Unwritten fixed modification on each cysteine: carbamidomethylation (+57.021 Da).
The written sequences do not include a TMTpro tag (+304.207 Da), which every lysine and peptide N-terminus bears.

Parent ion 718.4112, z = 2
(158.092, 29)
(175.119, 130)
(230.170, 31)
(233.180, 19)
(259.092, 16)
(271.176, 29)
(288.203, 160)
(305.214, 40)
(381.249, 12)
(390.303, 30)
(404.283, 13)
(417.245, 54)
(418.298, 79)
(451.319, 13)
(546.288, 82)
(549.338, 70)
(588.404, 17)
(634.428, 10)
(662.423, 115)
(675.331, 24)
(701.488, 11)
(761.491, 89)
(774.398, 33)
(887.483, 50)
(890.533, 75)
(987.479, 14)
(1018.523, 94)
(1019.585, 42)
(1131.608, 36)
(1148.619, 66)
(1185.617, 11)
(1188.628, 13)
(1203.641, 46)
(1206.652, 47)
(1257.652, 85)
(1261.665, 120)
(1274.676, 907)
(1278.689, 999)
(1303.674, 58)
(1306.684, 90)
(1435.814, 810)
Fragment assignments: 175.119 = y1, 288.203 = y2, 417.245 = y3, 546.288 = y4, 675.331 = y5, 774.398 = y6, 887.483 = y7, 1018.523 = y8, 418.298 = b1, 549.338 = b2, 662.423 = b3, 761.491 = b4, 890.533 = b5, 1148.619 = b7, 158.092 = y1-NH3, 271.176 = y2-NH3, 390.303 = a1, 634.428 = a3, 1435.814 = prec, 305.214 = tag ion
Possible peptides:
#1 LMLVEEELR	99%
Calculated mass: 1434.8077 Da

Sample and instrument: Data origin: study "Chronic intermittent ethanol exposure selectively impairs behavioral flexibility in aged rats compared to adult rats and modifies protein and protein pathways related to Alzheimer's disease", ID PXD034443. Organism: Rattus norvegicus. Proteolysis was carried out with trypsin. Run on Q Exactive HF.